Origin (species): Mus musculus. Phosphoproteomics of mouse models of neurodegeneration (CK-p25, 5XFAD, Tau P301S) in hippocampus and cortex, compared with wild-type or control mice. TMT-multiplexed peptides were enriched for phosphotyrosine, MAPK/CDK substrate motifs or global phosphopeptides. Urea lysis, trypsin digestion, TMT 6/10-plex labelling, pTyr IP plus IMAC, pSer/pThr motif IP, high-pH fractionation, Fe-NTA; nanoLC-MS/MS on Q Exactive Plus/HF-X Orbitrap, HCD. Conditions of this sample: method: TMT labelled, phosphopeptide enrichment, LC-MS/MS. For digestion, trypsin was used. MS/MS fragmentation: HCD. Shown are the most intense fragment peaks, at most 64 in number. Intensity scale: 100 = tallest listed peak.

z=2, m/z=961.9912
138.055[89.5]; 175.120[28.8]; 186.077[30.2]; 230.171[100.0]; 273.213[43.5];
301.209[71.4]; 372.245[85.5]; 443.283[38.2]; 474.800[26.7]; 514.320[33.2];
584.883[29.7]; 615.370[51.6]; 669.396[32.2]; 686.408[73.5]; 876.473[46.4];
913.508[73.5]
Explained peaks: y1+ (175.120), cleaved tag (230.171), a1+ (273.213), b1+ (301.209), b2+ (372.245), b3+ (443.283), b4+ (514.320), b5+ (615.370), b6+ (686.408), y9+ (876.473)
Best hit: [TMT6plex]-AAAATAPPS[Phospho]PGPAQPGPR (confidence 0.90)
Modifications: a TMT 6/10/11-plex tag on the N-terminus and phosphorylation on S9; Molecular formula: C78[13C]4H133N23[15N]O27P; Bond coverage: 8 of 17; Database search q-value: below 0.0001; Protein match: Sterile alpha motif domain-containing protein 1 (Samd1, D3YXK1); Organism: Mus musculus